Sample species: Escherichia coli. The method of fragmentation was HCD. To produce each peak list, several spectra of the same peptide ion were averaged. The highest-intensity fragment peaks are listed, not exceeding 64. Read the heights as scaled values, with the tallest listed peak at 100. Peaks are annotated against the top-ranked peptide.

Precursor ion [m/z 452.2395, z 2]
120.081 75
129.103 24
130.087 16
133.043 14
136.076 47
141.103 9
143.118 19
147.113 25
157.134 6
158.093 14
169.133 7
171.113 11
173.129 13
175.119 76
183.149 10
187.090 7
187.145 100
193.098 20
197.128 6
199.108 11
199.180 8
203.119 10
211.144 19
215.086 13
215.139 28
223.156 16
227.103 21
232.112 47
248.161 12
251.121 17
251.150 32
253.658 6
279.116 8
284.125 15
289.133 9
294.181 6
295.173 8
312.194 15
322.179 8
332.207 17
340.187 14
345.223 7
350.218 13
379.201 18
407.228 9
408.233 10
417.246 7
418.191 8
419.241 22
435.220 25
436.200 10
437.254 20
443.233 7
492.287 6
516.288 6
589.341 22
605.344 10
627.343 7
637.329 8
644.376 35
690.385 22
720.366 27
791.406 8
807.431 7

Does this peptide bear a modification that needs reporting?
Yes, it has carbamidomethylation on C1.

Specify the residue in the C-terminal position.
Residue: arginine (R).

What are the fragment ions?
y(1) +R (175.12), y(3) +LE (417.25), y(5) +NL (644.38), y(1)-NH3 (158.09), y(5)-NH3 (627.34), a(1) (133.04), a(2) (232.11), parent-H2O++ (443.23)

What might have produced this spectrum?
C(cam)VNLLER - secure

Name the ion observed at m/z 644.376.
The signal at m/z 644.376 is annotated y(5): the last 5 residues (NLLER), charge 1+.

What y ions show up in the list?
y1, y3 and y5.

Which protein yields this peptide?
Methionine import ATP-binding protein MetN (metN, P30750), residues 50 to 56.